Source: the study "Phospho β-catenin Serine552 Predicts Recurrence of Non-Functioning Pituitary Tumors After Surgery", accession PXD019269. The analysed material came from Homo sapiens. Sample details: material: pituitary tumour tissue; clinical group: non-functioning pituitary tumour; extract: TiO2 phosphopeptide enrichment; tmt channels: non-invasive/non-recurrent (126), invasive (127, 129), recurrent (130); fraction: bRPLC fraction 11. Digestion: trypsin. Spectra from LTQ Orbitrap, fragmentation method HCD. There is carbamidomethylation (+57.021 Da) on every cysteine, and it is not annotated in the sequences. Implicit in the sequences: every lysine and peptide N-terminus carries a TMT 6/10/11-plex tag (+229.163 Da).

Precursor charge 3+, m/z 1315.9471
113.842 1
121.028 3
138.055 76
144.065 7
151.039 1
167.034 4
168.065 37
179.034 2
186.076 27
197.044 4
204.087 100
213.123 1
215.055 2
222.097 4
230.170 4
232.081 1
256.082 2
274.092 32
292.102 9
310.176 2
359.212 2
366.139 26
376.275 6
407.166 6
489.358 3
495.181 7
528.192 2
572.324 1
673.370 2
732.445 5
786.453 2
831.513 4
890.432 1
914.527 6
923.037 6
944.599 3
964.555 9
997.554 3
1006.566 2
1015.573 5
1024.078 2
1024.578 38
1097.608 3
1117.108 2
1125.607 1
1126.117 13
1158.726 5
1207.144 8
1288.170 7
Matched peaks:
138.055: HexNAc fragment
144.065: HexNAc fragment
168.065: HexNAc-2H2O
186.076: HexNAc-H2O
204.087: HexNAc
230.170: intact tag
274.092: NeuAc-H2O
292.102: NeuAc
359.212: b1
366.139: HexHexNAc
376.275: y1
489.358: y2
528.192: Hex2HexNAc
572.324: b3
732.445: y4
831.513: y5
923.037: Y0(2+)
944.599: y6
1024.578: Y1(2+)
1097.608: Y1+Fuc(2+)
1126.117: Y2(2+)
1158.726: y8
1207.144: Y3(2+)
1288.170: Y4(2+)
Assignment: EVN[+2100.7615]DTLLVNELK
How sure: 0.90
PTMs: an N-glycan of composition HexNAc5Hex4Fuc1NeuAc1 on N3
Chemical formula: C157[13C]8H275N23[15N]2O83
Error: -2.0 ppm
Intensity explained: 85%
Backbone bonds with an ion: 8 of 11
Protein match: Periostin (POSTN, Q15063)
Position in protein: 597-608
Taxon: Homo sapiens
Order not fixed by the main ion series: V2-N3, T5-L6, N9-E10